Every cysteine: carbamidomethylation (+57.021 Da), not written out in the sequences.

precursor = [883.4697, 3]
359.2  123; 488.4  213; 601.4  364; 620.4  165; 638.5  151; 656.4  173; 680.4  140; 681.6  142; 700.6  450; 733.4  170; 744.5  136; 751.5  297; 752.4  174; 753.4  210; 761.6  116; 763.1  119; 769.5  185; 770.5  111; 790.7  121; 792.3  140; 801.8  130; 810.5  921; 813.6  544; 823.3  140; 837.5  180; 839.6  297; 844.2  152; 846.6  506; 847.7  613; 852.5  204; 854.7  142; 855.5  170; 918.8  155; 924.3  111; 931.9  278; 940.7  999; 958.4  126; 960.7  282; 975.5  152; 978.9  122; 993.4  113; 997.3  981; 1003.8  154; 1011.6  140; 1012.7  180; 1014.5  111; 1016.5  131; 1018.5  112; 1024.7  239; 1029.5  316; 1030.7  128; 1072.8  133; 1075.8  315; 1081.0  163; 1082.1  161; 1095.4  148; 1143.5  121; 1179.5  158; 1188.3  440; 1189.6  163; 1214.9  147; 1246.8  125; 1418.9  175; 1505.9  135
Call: TTAPDGLLLFNSGN[Deamidated]GNDFIVIELVK
Match probability: 0.95
Modified residues: deamidation on N14
Chemical formula: C120H190N28O39
Monoisotopic mass: 2647.3745 Da
Explained intensity: 62%
Marked peaks: 359.2: y3, 488.4: y4, 601.4: y5, 638.5: b7-H2O, 656.4: b7, 681.6: y12 2+, 700.6: y6, 751.5: b8-H2O, 752.4: b8-H2O isotope, 753.4: y14 2+, 769.5: b8, 770.5: b8 isotope, 810.5: y15 2+, 813.6: y7, 918.8: b18 2+, 940.7: y17 2+, 960.7: y8, 975.5: b19 2+, 997.3: y18 2+, 1011.6: b10-H2O, 1024.7: b20 2+, 1029.5: b10, 1030.7: b10 isotope, 1075.8: y9, 1081.0: b21 2+, 1143.5: b11, 1188.3: y22 2+, 1189.6: y10, 1214.9: y23-H2O 2+, 1246.8: y11, 1418.9: y13, 1505.9: y14

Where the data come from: The study's record names Mus musculus and Rattus norvegicus. Recorded for this sample: material: brain membrane fraction; treatment: affinity purification with anti-NRX1-3; method: Orbitrap Elite, CID top10. The protease here was trypsin. Fragmentation by CID. Expect fragment mass errors of up to 0.5 m/z.